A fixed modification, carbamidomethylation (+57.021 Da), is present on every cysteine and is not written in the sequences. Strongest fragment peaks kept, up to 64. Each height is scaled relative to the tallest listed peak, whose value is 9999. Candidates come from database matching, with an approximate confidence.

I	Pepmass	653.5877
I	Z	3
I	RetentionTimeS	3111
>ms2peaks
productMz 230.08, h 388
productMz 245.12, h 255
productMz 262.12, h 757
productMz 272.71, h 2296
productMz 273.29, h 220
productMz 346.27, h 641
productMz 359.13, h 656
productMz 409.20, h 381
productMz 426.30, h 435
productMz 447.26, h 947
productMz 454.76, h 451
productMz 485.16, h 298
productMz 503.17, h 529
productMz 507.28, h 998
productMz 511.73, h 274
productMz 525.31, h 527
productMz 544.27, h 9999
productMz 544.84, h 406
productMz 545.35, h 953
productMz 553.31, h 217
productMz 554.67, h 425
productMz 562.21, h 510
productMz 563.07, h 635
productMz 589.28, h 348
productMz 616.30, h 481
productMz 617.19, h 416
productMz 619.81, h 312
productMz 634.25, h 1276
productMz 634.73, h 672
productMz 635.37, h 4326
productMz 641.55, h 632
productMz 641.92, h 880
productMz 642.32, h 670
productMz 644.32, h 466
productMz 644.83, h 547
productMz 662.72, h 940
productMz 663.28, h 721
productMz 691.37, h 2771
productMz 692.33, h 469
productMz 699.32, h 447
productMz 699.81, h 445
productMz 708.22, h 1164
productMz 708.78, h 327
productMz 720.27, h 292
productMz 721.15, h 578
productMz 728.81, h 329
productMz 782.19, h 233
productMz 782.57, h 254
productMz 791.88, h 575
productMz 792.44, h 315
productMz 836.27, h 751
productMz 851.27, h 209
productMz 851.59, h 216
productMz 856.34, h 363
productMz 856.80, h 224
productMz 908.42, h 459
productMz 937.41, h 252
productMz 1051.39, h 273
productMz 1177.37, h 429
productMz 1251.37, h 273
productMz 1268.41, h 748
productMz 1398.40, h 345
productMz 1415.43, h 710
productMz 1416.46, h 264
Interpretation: NDEGSMSDTNGCFPGQSR [confident, 99%]
Modified residues: only the fixed ones
Formula: C75H115N25O33S2
Mass error: -6.0 ppm
Share of listed intensity explained: 63%
Cleavages seen: 13 of 17
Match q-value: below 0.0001
Protein: Uncharacterized protein (AB1Y20_022078, A0AB34JF42)
Location: 68-85
Species: Prymnesium parvum
Neutral mass: 1957.741 Da
Order not fixed by the main ion series: N1-D2, G4-S5, G15-Q16, S17-R18
Ions assigned:
* 262.12 = y2
* 447.26 = y4
* 544.27 = y5
* 272.71 = y5²⁺
* 691.37 = y6
* 346.27 = y6²⁺
* 426.30 = y7²⁺
* 908.42 = y8
* 454.76 = y8²⁺
* 511.73 = y9²⁺
* 562.21 = y10²⁺
* 619.81 = y11²⁺
* 663.28 = y12²⁺
* 728.81 = y13²⁺
* 230.08 = b2
* 359.13 = b3
* 503.17 = b5
* 634.25 = b6
* 721.15 = b7
* 836.27 = b8
* 937.41 = b9
* 1051.39 = b10
* 554.67 = b11²⁺
* 1268.41 = b12
* 634.73 = b12²⁺
* 1415.43 = b13
* 708.22 = b13²⁺
* 245.12 = y2-NH3
* 485.16 = b5-H2O
* 616.30 = b6-H2O
* 1251.37 = b12-NH3
* 692.33 = y6 iso1
* 1416.46 = b13 iso1

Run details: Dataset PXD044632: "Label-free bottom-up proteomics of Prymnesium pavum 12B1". The sample derives from Prymnesium parvum. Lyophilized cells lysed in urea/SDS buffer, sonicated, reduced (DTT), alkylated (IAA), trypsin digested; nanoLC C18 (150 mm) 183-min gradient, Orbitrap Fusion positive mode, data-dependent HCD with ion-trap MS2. Sample details: strain: 12B1; material: lyophilized cell pellet; extract: tryptic peptides (urea/SDS lysate). For digestion, trypsin was used. Spectra were acquired by CID fragmentation; the instrument was Orbitrap Fusion. Low-resolution MS/MS; allow 0.5 m/z on fragment masses.